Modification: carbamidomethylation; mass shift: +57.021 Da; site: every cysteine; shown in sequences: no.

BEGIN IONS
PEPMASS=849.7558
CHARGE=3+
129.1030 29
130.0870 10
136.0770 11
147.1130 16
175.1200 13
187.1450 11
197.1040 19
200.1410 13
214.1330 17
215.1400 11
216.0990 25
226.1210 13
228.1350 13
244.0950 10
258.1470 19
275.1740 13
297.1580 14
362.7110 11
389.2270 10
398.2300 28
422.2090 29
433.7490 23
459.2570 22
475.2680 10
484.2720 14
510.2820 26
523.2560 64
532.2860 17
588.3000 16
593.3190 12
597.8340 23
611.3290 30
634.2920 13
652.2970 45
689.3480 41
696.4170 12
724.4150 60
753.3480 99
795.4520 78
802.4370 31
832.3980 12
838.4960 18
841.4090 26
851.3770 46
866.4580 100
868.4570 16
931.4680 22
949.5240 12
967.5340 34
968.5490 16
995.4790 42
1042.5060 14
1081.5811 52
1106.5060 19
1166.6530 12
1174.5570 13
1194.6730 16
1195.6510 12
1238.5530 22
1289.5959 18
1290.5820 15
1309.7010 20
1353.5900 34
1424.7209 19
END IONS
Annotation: 147.1130 -> y1 +K, 275.1740 -> y2 +Q, 422.2090 -> y3 +M(ox), 523.2560 -> y4 +T, 652.2970 -> y5 +E, 753.3480 -> y6 +T, 995.4790 -> y8 +EL, 1238.5530 -> y10 +DQ, 1353.5900 -> y11 +D, 214.1330 -> b2 +GR, 510.2820 -> b5 +PAQ, 611.3290 -> b6 +T, 724.4150 -> b7 +L, 362.7110 -> b7^2+, 795.4520 -> b8 +A, 398.2300 -> b8^2+, 433.7490 -> b9^2+ +A, 967.5340 -> b10 +T, 484.2720 -> b10^2+, 1081.5811 -> b11 +N, 1194.6730 -> b12 +L, 597.8340 -> b12^2+, 1309.7010 -> b13 +D, 1424.7209 -> b14 +D, 841.4090 -> b16^2+ +QE, 129.1030 -> y1-H2O, 130.0870 -> y1-NH3, 258.1470 -> y2-NH3, 459.2570 -> y4-CH4SO, 588.3000 -> y5-CH4SO, 634.2920 -> y5-H2O, 689.3480 -> y6-CH4SO, 802.4370 -> y7-CH4SO, 1106.5060 -> y9-NH3, 1289.5959 -> y11-CH4SO, 197.1040 -> b2-NH3, 593.3190 -> b6-H2O, 389.2270 -> b8-H2O^2+, 949.5240 -> b10-H2O, 475.2680 -> b10-H2O^2+, 532.2860 -> b11-H2O^2+, 696.4170 -> a7, 187.1450 -> int. TL-CO, 200.1410 -> int. NL-CO, 215.1400 -> int. TL, 216.0990 -> int. TN, 228.1350 -> int. NL, 244.0950 -> int. DQ, 297.1580 -> int. PAQ
Sequence: GRPAQTLAATNLDDQELTETM(ox)QK - 99%
Elemental formula: C104H175N31O41S; Monoisotopic mass: 2546.2282 Da; Explained intensity: 79%; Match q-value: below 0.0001; Observed mass: 2546.246 Da

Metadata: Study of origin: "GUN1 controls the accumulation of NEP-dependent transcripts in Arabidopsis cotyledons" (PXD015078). The sample was prepared from Arabidopsis thaliana. The sample: strain: Col-0; genotype: wild type; material: seedlings (cotyledons); treatment: none (no lincomycin); time: 6 days after sowing; extract: soluble protein fraction. Proteolysis was carried out with trypsin. The measurements were made on Q Exactive.